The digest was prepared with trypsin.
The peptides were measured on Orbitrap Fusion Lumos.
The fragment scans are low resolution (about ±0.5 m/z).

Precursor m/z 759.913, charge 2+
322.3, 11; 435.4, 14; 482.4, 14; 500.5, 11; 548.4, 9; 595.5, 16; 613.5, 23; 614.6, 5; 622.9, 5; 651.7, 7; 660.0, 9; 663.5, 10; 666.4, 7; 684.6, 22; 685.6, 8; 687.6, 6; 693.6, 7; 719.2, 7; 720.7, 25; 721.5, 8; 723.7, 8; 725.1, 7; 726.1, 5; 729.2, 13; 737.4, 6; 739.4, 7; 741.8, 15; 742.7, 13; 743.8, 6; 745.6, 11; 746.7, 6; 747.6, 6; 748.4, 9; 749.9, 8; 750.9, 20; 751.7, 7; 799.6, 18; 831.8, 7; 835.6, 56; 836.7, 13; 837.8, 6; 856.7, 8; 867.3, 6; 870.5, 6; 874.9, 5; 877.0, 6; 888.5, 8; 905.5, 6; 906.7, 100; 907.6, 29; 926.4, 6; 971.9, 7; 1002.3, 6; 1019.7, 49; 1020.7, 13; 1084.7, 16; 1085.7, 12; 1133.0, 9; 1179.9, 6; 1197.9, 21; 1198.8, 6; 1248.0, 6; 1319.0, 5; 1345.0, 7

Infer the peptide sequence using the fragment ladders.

The precursor at m/z 759.913 with charge 2+ has a neutral mass of 1517.811 Da.

For the y series, read from the C-terminus and start from water plus a proton (19.018):
y2 322.3: +303.3 = perhaps F + R, or M(+15.99) + R (order unknown)
y3 435.4: +113.1 = L/I
y4 548.4: +113.0 = L/I
y5 663.5: +115.1 = D
y6 720.7: +57.2 = G
y7 835.6: +114.9 = D
y8 906.7: +71.1 = A
y9 1019.7: +113.0 = L/I
y10 1133.0: +113.3 = L/I
y11 1248.0: +115.0 = D
y12 1319.0: +71.0 = A
Mass difference, last y ion to MH+: 199.8 = perhaps A + E, or C + P, or L/I + S, or T + V (order unknown)

b ladder as read from the N-terminus, with a proton (1.007) as the base:
b(n) 500.5: +499.5 = a stretch of undetermined residues
b(n) 613.5: +113.0 = L/I
b(n) 684.6: +71.1 = A
b(n) 799.6: +115.0 = D
b(n) 856.7: +57.1 = G
b(n) 1084.7: +228.0 = perhaps D + L/I, or E + V, or M + P, or N + N (order unknown)
b(n) 1197.9: +113.2 = L/I
b(n) 1345.0: +147.1 = F
MH+ minus water minus the last b ion: 155.8 = R

What the steps support is {199.8}ADLLADGDLLFR; they leave the rest open. L = Leu or Ile.

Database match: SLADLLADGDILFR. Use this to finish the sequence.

Gap 199.8 -> SL (200.116)
Calculated mass 1517.809 Da; observed 1517.811 Da.

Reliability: 99%
Interpreted peaks: 322.3 -> y2 | 435.4 -> y3 | 482.4 -> b5-H2O | 500.5 -> b5 | 548.4 -> y4 | 595.5 -> b6-H2O | 613.5 -> b6 | 614.6 -> b6 M+1 | 660.0 -> y12^2+ | 663.5 -> y5 | 684.6 -> b7 | 685.6 -> b7 M+1 | 720.7 -> y6 | 721.5 -> y6 M+1 | 750.9 -> precursor-H2O^2+ | 799.6 -> b8 | 835.6 -> y7 | 836.7 -> y7 M+1 | 856.7 -> b9 | 906.7 -> y8 | 907.6 -> y8 M+1 | 1019.7 -> y9 | 1020.7 -> y9 M+1 | 1084.7 -> b11 | 1085.7 -> b11 M+1 | 1133.0 -> y10 | 1179.9 -> b12-H2O | 1197.9 -> b12 | 1198.8 -> b12 M+1 | 1248.0 -> y11 | 1319.0 -> y12 | 1345.0 -> b13